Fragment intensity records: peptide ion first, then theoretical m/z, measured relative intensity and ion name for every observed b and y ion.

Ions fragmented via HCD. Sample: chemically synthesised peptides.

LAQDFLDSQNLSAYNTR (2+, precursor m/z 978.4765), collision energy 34
mz 175.119 abund 24.1 "y(1)"
mz 185.128 abund 13.6 "b(2)"
mz 276.167 abund 9.1 "y(2)"
mz 313.187 abund 10.6 "b(3)"
mz 390.210 abund 20.0 "y(3)"
mz 428.214 abund 16.4 "b(4)"
mz 553.273 abund 25.0 "y(4)"
mz 575.282 abund 10.1 "b(5)"
mz 624.310 abund 24.9 "y(5)"
mz 688.366 abund 1.4 "b(6)"
mz 711.342 abund 59.6 "y(6)"
mz 803.393 abund 2.9 "b(7)"
mz 824.426 abund 22.8 "y(7)"
mz 886.416 abund 1.2 "y(15)(2+)"
mz 938.469 abund 39.7 "y(8)"
mz 1066.528 abund 25.0 "y(9)"
mz 1132.527 abund 1.5 "b(10)"
mz 1153.560 abund 79.7 "y(10)"
mz 1268.587 abund 100.0 "y(11)"
mz 1381.671 abund 53.9 "y(12)"
mz 1528.739 abund 24.2 "y(13)"
mz 1643.766 abund 23.8 "y(14)"

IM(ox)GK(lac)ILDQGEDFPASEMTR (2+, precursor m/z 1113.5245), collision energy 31
mz 175.119 abund 100.0 "y(1)"
mz 261.127 abund 26.8 "b(2)"
mz 276.167 abund 12.4 "y(2)"
mz 318.148 abund 20.8 "b(3)"
mz 407.207 abund 35.7 "y(3)"
mz 518.264 abund 85.4 "b(4)"
mz 620.269 abund 2.3 "y(11)(2+)"
mz 631.348 abund 52.6 "b(5)"
mz 684.298 abund 2.0 "y(12)(2+)"
mz 694.319 abund 18.9 "y(6)"
mz 744.432 abund 5.8 "b(6)"
mz 791.372 abund 54.3 "y(7)"
mz 802.387 abund 16.9 "b(14)(2+)"
mz 859.459 abund 8.5 "b(7)"
mz 938.440 abund 37.0 "y(8)"
mz 954.954 abund 14.0 "y(16)(2+)"
mz 987.518 abund 7.6 "b(8)"
mz 1044.539 abund 14.1 "b(9)"
mz 1053.467 abund 15.1 "y(9)"
mz 1056.982 abund 1.2 "y(18)(2+)"
mz 1182.510 abund 6.8 "y(10)"
mz 1239.531 abund 37.7 "y(11)"
mz 1288.609 abund 5.7 "b(11)"
mz 1367.590 abund 5.8 "y(12)"
mz 1482.617 abund 8.0 "y(13)"
mz 1595.701 abund 19.1 "y(14)"
mz 1690.799 abund 2.1 "b(15)"
mz 1819.842 abund 3.6 "b(16)"

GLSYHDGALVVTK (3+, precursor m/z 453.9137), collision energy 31
mz 147.113 abund 48.9 "y(1)"
mz 171.113 abund 48.5 "b(2)"
mz 248.160 abund 62.5 "y(2)"
mz 258.145 abund 5.3 "b(3)"
mz 337.151 abund 0.1 "b(6)(2+)"
mz 347.229 abund 30.9 "y(3)"
mz 421.208 abund 1.6 "b(4)"
mz 446.297 abund 19.6 "y(4)"
mz 470.267 abund 100.0 "y(9)(2+)"
mz 507.256 abund 0.1 "b(10)(2+)"
mz 551.798 abund 8.8 "y(10)(2+)"
mz 556.790 abund 1.8 "b(11)(2+)"
mz 558.267 abund 3.5 "b(5)"
mz 559.381 abund 12.2 "y(5)"
mz 595.314 abund 89.8 "y(11)(2+)"
mz 607.314 abund 0.6 "b(12)(2+)"
mz 630.419 abund 4.1 "y(6)"
mz 673.294 abund 0.2 "b(6)"
mz 687.440 abund 17.7 "y(7)"
mz 730.315 abund 2.5 "b(7)"
mz 801.353 abund 6.2 "b(8)"
mz 802.467 abund 34.2 "y(8)"
mz 914.437 abund 4.2 "b(9)"
mz 939.526 abund 12.2 "y(9)"

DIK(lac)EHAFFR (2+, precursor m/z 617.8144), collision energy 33
mz 175.119 abund 50.2 "y(1)"
mz 229.118 abund 17.8 "b(2)"
mz 322.187 abund 10.9 "y(2)"
mz 339.180 abund 18.6 "y(5)(2+)"
mz 403.701 abund 2.4 "y(6)(2+)"
mz 429.234 abund 26.5 "b(3)"
mz 469.256 abund 28.3 "y(3)"
mz 503.759 abund 85.5 "y(7)(2+)"
mz 540.293 abund 54.6 "y(4)"
mz 558.277 abund 3.5 "b(4)"
mz 560.301 abund 23.9 "y(8)(2+)"
mz 677.352 abund 90.7 "y(5)"
mz 695.336 abund 11.6 "b(5)"
mz 766.373 abund 10.1 "b(6)"
mz 806.394 abund 100.0 "y(6)"
mz 913.441 abund 6.0 "b(7)"
mz 1006.510 abund 88.2 "y(7)"

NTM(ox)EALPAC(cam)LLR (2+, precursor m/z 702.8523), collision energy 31
mz 175.119 abund 100.0 "y(1)"
mz 216.098 abund 42.5 "b(2)"
mz 288.203 abund 44.5 "y(2)"
mz 363.133 abund 31.0 "b(3)"
mz 401.287 abund 12.4 "y(3)"
mz 492.176 abund 26.4 "b(4)"
mz 563.213 abund 31.5 "b(5)"
mz 632.355 abund 12.2 "y(5)"
mz 676.297 abund 17.1 "b(6)"
mz 729.408 abund 5.2 "y(6)"
mz 844.387 abund 1.0 "b(8)"
mz 1189.607 abund 15.6 "y(10)"
mz 1230.586 abund 2.5 "b(11)"